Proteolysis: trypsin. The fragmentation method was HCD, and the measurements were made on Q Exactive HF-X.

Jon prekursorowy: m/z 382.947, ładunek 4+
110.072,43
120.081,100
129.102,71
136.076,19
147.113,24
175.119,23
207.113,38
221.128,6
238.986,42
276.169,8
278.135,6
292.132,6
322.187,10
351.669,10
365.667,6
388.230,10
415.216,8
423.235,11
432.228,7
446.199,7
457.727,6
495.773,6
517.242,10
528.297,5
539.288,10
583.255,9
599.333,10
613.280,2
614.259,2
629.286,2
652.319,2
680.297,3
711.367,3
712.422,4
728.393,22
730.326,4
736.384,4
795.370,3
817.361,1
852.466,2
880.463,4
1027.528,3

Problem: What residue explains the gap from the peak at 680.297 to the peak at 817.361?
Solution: For a gap of 137.064, the match is histidine (H), with residue mass 137.059.

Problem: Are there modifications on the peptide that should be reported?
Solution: No, nothing to report.

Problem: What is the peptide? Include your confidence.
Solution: SFSRSDHLALHMK
Est. probability: 99%

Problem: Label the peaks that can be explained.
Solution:
147.113  y1 +K
415.216  y3 +HM
528.297  y4 +L
599.333  y5 +A
712.422  y6 +L
432.228  y11+++
680.297  b6
817.361  b7 +H
129.102  y1-H2O
207.113  a2
322.187  int HLA
446.199  int SRSD
110.072  imm H
120.081  imm F

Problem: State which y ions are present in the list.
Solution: y1, y3, y4, y5, y6 and y11.

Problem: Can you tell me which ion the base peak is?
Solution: The annotation at m/z 120.081 is imm F, which stands for the immonium ion of phenylalanine.

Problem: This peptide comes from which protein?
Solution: Krueppel-like factor 5 (Klf5, Q9Z0Z7), residues 430 to 442.

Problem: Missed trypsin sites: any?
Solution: 1 missed: after R4.